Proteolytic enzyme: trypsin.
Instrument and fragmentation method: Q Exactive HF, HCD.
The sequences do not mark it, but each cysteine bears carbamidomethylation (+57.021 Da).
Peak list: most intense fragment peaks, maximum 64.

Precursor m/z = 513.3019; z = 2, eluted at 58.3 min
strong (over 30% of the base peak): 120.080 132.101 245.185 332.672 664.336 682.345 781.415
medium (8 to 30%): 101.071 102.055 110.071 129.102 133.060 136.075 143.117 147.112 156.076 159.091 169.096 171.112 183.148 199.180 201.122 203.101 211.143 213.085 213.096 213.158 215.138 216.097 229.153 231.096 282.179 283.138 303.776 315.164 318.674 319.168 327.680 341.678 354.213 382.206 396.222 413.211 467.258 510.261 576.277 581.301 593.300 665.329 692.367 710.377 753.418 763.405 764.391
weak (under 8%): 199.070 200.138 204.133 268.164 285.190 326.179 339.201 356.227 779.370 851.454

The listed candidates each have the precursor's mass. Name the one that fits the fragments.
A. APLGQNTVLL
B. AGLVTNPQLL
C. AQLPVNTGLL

A
Matched ions (b and y): 9 for A, 3 for B and 3 for C.

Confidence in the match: 0.99
Peak assignments: 132.101 is y1+ +L, 245.185 is y2+ +L, 169.096 is b2+ +AP, 282.179 is b3+ +L, 339.201 is b4+ +G, 467.258 is b5+ +Q, 581.301 is b6+ +N, 682.345 is b7+ +T, 781.415 is b8+ +V, 664.336 is b7-H2O+, 763.405 is b8-H2O+, 764.391 is b8-NH3+, 753.418 is a8+, 143.117 is int. LG-CO, 171.112 is int. LG, 183.148 is int. PL-CO, 201.122 is int. TV, 211.143 is int. PL, 213.158 is int. VL, 216.097 is int. NT, 268.164 is int. PLG, 315.164 is int. NTV, 396.222 is int. PLGQ, 413.211 is int. LGQN, 510.261 is int. PLGQN, 101.071 is imm(Q)